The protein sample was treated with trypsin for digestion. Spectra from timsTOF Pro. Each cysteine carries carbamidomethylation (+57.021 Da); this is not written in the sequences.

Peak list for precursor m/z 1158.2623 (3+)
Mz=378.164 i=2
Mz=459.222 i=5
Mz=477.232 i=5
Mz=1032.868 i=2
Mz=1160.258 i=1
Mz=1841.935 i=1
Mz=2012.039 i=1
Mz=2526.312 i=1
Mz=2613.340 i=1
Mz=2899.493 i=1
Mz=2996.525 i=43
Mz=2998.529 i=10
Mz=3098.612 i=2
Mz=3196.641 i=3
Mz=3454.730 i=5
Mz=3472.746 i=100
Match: EFTVPGTQSTATIQGLRPDTDYTITLYAVTGR
Assignment confidence: 0.90
Molecular formula: C153H242N40O52
Precursor mass error: +3.7 ppm
Intensity explained: 89%
Backbone bonds with an ion: 8 of 31
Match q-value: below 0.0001
Order taken from the database: E1-F2, G6-Q8, T10-Q14, G15-L16, R17-R32
Marked peaks: 1841.935 = y16 | 2012.039 = y18 +GL | 2526.312 = y23 | 2613.340 = y24 +S | 2899.493 = y27 +GTQ | 2996.525 = y28 +P | 3196.641 = y30 +TV | 378.164 = b3 +EFT | 477.232 = b4 +V | 459.222 = b4-H2O | 3472.746 = precursor